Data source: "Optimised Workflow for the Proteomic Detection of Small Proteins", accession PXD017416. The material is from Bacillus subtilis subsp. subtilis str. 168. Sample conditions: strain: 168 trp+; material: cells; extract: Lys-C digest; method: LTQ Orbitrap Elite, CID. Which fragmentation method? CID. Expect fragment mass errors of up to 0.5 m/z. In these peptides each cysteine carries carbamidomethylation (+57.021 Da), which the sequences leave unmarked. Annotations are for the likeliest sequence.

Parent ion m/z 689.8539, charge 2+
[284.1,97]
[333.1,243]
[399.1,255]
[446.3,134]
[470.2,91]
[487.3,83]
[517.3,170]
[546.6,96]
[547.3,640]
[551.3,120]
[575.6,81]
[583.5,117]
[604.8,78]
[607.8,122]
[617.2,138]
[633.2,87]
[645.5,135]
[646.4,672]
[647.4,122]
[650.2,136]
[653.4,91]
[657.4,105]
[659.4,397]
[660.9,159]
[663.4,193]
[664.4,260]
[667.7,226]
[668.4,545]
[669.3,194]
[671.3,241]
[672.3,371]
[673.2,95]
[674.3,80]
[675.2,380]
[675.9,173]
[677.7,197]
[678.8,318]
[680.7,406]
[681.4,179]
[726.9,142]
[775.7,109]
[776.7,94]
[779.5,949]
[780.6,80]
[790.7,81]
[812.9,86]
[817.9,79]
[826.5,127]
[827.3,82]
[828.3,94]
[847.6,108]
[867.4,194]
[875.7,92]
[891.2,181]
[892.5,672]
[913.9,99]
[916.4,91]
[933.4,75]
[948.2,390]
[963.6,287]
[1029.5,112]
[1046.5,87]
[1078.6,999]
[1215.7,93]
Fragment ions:
y3 446.3
y4 517.3
y5 664.4
y6 779.5
y7 892.5
y8 963.6
y9 1078.6
y10++ 604.8
b4 487.3
b8 933.4
b9 1046.5
b2-NH3 284.1
b3-NH3 399.1
b4-NH3 470.2
b8-NH3 916.4
b9-NH3 1029.5
y2 or y5++ 333.1
precursor-H2O++ 680.7
y6 M+1 780.6
Top hit: [+43.0058]-KEDALDFALWK
Probability: 85%
Modifications: carbamylation on the N-terminus; Formula: C64H95N15O19; Precursor mass error: +0.3 ppm; Explained intensity: 38%; Cleavages seen: 9 of 10; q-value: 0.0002; Neutral mass: 1377.693 Da; Order not shown by the fragments: W10-K11